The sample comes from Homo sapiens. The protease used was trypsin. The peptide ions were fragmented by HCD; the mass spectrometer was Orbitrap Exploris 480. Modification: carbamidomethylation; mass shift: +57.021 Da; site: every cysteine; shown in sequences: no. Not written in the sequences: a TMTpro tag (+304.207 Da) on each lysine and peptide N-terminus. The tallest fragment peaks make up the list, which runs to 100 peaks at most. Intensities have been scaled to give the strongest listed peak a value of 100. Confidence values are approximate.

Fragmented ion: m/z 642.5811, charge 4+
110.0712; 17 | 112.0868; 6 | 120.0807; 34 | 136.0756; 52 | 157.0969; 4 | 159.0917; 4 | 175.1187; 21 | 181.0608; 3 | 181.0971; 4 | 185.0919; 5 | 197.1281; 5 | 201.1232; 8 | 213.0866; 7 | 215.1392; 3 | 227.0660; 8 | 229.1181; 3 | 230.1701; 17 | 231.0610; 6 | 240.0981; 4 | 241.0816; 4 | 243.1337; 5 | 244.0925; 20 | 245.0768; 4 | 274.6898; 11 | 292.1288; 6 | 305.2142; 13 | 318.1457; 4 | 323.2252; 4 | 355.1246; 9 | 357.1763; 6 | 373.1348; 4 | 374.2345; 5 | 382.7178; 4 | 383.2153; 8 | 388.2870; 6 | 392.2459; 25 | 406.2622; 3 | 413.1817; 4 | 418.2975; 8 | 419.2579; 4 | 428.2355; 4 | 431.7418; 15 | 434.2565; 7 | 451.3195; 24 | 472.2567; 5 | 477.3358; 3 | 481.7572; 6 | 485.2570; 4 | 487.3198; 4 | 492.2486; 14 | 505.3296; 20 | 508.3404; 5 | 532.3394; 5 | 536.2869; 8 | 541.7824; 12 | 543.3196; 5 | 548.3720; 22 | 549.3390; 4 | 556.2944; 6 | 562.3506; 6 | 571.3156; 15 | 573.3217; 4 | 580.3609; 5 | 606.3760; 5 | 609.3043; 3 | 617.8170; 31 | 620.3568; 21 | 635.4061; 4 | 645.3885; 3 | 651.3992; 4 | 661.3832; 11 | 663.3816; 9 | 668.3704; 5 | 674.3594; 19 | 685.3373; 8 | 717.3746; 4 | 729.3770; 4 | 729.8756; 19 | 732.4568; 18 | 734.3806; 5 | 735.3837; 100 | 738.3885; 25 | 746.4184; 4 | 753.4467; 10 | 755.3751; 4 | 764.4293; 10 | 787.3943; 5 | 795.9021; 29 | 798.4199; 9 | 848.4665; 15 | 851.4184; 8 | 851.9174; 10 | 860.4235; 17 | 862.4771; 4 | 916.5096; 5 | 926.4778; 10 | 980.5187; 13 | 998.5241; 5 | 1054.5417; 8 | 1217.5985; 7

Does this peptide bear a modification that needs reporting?
Modifications to report: none.

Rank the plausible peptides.
SIDDLEDQLYQQLEQNRR (99%)

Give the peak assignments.
* 112.0868 = immonium R-NH3
* 136.0756 = immonium Y
* 175.1187 = y1
* 201.1232 = internal ID-CO
* 215.1392 = internal LE-CO
* 227.0660 = internal ED-H2O
* 229.1181 = internal ID
* 231.0610 = internal DD
* 243.1337 = internal LE
* 244.0925 = internal DQ
* 245.0768 = internal ED
* 292.1288 = internal YQ
* 305.2142 = intact tag
* 355.1246 = internal EDQ-H2O
* 357.1763 = internal DQL
* 373.1348 = internal EDQ
* 392.2459 = b1
* 428.2355 = y3-NH3
* 472.2567 = y7++
* 477.3358 = a2
* 487.3198 = b2-H2O
* 505.3296 = b2
* 536.2869 = y8++
* 556.2944 = y4-NH3
* 573.3217 = y4
* 609.3043 = y9-NH3++
* 617.8170 = y9++
* 620.3568 = b3
* 674.3594 = y10++
* 685.3373 = y5-NH3
* 717.3746 = b4-H2O
* 729.3770 = y11-H2O++
* 729.8756 = y11-NH3++
* 735.3837 = b4
* 738.3885 = y11++
* 787.3943 = y12-NH3++
* 795.9021 = y12++
* 798.4199 = y6-NH3
* 848.4665 = b5
* 851.4184 = y13-H2O++
* 851.9174 = y13-NH3++
* 860.4235 = y13++
* 926.4778 = y7-NH3
* 1054.5417 = y8-NH3
* 1217.5985 = y9-NH3
Likely interfering peptide: IMNTFSVVPSPK/3 at m/z 643.38, with y1 451.3195, y2 548.3720, b2 549.3390, y3 635.4061, b3 663.3816, y4 732.4568, b4 764.4293, b6 998.5241